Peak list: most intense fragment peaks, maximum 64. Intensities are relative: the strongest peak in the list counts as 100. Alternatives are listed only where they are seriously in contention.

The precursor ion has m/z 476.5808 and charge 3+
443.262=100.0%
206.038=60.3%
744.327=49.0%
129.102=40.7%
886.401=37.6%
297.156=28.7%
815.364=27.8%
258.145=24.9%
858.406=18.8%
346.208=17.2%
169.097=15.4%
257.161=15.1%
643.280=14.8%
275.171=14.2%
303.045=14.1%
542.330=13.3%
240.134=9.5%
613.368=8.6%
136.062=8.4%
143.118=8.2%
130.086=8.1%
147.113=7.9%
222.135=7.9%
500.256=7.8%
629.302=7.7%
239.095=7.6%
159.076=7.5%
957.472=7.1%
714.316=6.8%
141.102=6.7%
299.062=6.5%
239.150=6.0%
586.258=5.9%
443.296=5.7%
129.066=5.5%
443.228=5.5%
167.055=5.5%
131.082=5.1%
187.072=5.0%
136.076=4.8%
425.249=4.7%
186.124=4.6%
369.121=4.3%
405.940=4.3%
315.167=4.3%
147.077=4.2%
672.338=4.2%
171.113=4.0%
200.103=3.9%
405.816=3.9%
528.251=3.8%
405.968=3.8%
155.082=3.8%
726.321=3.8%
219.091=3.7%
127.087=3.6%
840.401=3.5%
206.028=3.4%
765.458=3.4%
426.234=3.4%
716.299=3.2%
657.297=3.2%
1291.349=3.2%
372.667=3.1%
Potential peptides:
  TGGRGAEDAAVPAQK, probability 99%
Elemental formula: C58H98N20O22
Monoisotopic mass: 1426.7165 Da
Share of listed intensity explained: 68%
Cleavages seen: 10 of 14
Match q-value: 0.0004
Organism: Homo sapiens
Order not shown by the fragments: T1-G2, G3-A6
Peak annotations: 147.113 -> y1 | 275.171 -> y2 | 346.208 -> y3 | 443.262 -> y4 | 222.135 -> y4²⁺ | 542.330 -> y5 | 613.368 -> y6 | 159.076 -> b2 | 500.256 -> b6 | 629.302 -> b7 | 744.327 -> b8 | 372.667 -> b8²⁺ | 815.364 -> b9 | 886.401 -> b10 | 129.102 -> y1-H2O | 130.086 -> y1-NH3 | 257.161 -> y2-H2O | 258.145 -> y2-NH3 | 425.249 -> y4-H2O | 426.234 -> y4-NH3 | 726.321 -> b8-H2O | 131.082 -> a2 | 858.406 -> a10 | 129.066 -> GA internal | 141.102 -> PA-CO internal | 143.118 -> AV-CO internal | 169.097 -> PA internal | 171.113 -> AV internal | 187.072 -> DA internal | 200.103 -> AQ internal | 297.156 -> PAQ internal

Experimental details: Sample from Homo sapiens. Conditioned medium collected 24 h after 10 µM forskolin stimulation; 10 kDa filtrate peptides desalted by C18 and SCX STAGE tips; nano-LC on Poroshell C18 (95 min gradient), Orbitrap HF-X, data-dependent top-15 HCD. Experimental condition: material: organoid conditioned medium; treatment: forskolin; dose: 10 µM; time: 24 h secretion after 5 days differentiation; extract: 10 kDa filtrate, endogenous peptides. The peptides result from digestion with trypsin. Peptides were fragmented with HCD.